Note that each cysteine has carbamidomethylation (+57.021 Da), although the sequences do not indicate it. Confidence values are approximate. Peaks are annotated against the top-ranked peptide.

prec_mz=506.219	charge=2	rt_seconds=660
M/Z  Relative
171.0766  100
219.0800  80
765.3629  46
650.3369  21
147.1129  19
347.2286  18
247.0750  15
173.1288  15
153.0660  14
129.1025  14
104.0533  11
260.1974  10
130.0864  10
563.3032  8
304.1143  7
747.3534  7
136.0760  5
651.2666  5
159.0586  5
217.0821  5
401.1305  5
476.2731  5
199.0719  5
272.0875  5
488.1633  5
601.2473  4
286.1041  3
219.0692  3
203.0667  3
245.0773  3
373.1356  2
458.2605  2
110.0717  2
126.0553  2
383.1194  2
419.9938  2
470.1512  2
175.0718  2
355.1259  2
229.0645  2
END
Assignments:
a2	219.0800
y7	765.3629
y6	650.3369
y1	147.1129
y3	347.2286
b2	247.0750
y1-H2O	129.1025
Imm-M	104.0533
y2	260.1974
y1-NH3	130.0864
y5	563.3032
internal-SSE	304.1143
y7-H2O	747.3534
internal-SE	217.0821
y4	476.2731
internal-SE-H2O	199.0719
internal-SSE-H2O	286.1041
internal-DS	203.0667
y4-H2O	458.2605
internal-SS	175.0718
b2-H2O	229.0645
ID: DMDSSESLK
ID confidence: 99%
Modifications: none | Elemental formula: C39H66N10O19S | Matched intensity: 61% | Bonds covered: 7 of 8 | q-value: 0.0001 | From protein: Protein KRI1 homolog (Kri1, Q8VDQ9) | Taxon: Mus musculus

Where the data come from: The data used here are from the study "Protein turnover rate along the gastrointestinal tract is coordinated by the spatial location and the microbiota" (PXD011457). Sample from Mus musculus. Conditions of this sample: fraction: SAX fraction pH 3. Digestion: trypsin. Fragmentation = HCD.